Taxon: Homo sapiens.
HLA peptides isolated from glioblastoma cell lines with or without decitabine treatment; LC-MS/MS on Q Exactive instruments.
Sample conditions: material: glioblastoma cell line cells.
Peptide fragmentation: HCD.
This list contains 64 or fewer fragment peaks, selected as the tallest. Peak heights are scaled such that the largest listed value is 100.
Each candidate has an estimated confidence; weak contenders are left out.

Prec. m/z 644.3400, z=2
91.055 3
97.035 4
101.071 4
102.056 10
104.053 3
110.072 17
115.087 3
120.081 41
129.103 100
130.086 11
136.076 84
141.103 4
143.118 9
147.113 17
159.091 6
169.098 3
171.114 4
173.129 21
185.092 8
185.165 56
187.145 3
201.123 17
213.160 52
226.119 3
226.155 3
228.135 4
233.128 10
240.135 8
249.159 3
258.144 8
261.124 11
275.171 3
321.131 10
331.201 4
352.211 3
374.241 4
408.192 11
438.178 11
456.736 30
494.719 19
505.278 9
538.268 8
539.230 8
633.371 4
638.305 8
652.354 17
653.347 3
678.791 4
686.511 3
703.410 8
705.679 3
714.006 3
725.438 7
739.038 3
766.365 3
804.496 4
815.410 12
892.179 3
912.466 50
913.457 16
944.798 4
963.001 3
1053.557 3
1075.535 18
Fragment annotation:
y1+ +K: 147.113
y2+ +Q: 275.171
y3+ +V: 374.241
y4+ +M: 505.278
y5+ +F: 652.354
y6+ +Y: 815.410
y7+ +P: 912.466
y7++: 456.736
y8+ +Y: 1075.535
y8++: 538.268
b2+ +VL: 213.160
y1-H2O+: 129.103
y1-NH3+: 130.086
y2-NH3+: 258.144
a2+: 185.165
internal-VQ: 228.135
internal-YP-CO: 233.128
internal-YP: 261.124
internal-PYF: 408.192
internal-PYFM: 539.230
internal-PYFMV: 638.305
internal-PYFMVQ: 766.365
Imm-Q: 101.071
Imm-M: 104.053
Imm-F: 120.081
Imm-Y: 136.076
Assignment: VLYPYFMVQK
Confidence: 90%
Also possible: n/a
Modifications: none
Elemental formula: C64H94N12O14S
Matched intensity: 70%
Protein match: 2-hydroxyacyl-CoA lyase 2 (ILVBL, A1L0T0)
Precursor neutral mass: 1286.665 Da